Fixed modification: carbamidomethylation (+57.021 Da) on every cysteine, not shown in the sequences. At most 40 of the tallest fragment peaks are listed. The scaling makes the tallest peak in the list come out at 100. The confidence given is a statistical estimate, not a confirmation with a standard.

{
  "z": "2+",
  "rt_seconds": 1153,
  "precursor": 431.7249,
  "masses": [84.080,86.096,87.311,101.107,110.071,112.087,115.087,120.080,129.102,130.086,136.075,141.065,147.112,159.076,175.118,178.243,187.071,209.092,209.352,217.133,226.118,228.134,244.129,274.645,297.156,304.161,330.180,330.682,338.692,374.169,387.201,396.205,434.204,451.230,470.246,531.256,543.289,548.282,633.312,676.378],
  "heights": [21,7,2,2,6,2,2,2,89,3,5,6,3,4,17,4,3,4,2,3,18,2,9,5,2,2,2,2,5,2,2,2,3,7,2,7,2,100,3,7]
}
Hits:
1. ADKPFER (confidence 99%)
Monoisotopic mass: 861.4345 Da
Error: +0.9 ppm
Explained intensity: 56%
Backbone bonds with an ion: 6 of 6
Observed mass: 861.435 Da
Peak annotations:
immonium K-NH3 84.08
immonium K 101.11
immonium R-NH3 112.09
immonium F 120.08
a2 159.08
y1 175.12
b2 187.07
int DK 244.13
y4²⁺ 274.65
b3-H2O 297.16
y2 304.16
y5-NH3²⁺ 330.18
y5²⁺ 338.69
int PFE 374.17
y6-H2O²⁺ 387.20
y6²⁺ 396.21
y3-NH3 434.20
y3 451.23
y4-NH3 531.26
y4 548.28
y5 676.38

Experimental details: The sample is from Prevotella intermedia ATCC 25611 = DSM 20706. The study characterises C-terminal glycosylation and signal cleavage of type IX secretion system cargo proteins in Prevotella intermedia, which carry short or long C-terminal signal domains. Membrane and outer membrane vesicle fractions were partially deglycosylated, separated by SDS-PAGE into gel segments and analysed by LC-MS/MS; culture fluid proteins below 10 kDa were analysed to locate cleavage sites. The sample: strain: ATCC 25611; medium: brain-heart infusion and tryptic soy broth with hemin, vitamin K and cysteine; time: 24 h growth. The protein sample was treated with trypsin for digestion. Data were collected on Orbitrap Fusion Lumos.